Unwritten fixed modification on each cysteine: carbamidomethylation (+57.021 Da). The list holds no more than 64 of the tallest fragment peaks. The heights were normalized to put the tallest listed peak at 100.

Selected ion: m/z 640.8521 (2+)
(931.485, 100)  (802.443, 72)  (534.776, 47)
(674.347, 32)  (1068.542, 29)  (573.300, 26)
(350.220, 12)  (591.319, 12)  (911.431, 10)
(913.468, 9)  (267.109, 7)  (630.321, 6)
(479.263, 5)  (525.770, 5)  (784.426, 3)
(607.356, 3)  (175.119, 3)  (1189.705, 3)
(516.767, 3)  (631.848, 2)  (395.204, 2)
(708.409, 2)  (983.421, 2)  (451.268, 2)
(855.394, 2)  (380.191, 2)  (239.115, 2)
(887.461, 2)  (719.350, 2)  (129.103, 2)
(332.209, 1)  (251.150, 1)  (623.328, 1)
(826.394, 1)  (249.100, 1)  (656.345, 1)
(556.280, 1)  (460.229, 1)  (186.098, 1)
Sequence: VLHEKTPVSDR - firm
Modifications: none
Monoisotopic mass: 1279.6884 Da
Bonds covered: 7 of 10
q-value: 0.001
Protein: Albumin (ALB, P02768)
Residues: 486-496
Species: Homo sapiens
Neutral mass: 1279.690 Da
Order not shown by the fragments: P7-D10
Fragment annotation: y1 = 175.12; int(HE-CO) = 239.12; int(HE-H2O) = 249.10; int(LH) = 251.15; int(HE) = 267.11; b3-H2O = 332.21; b3 = 350.22; int(LHE) = 380.19; int(HEK) = 395.20; a4 = 451.27; b4 = 479.26; y9-H2O++ = 525.77; y9++ = 534.78; y5 = 573.30; y10++ = 591.32; b5 = 607.36; precursor-H2O++ = 631.85; y6 = 674.35; b6 = 708.41; y7-H2O = 784.43; y7 = 802.44; y8-H2O = 913.47; y8 = 931.49; y9 = 1068.54

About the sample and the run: Taxon: Homo sapiens. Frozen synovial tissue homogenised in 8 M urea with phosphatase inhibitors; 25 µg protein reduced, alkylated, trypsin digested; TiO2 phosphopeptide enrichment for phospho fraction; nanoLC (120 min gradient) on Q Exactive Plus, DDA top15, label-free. Sample conditions: material: synovial tissue biopsy; clinical group: rheumatoid arthritis, lymphoid pathotype; treatment: none (treatment-naive); extract: total proteome. The proteins had been digested by trypsin.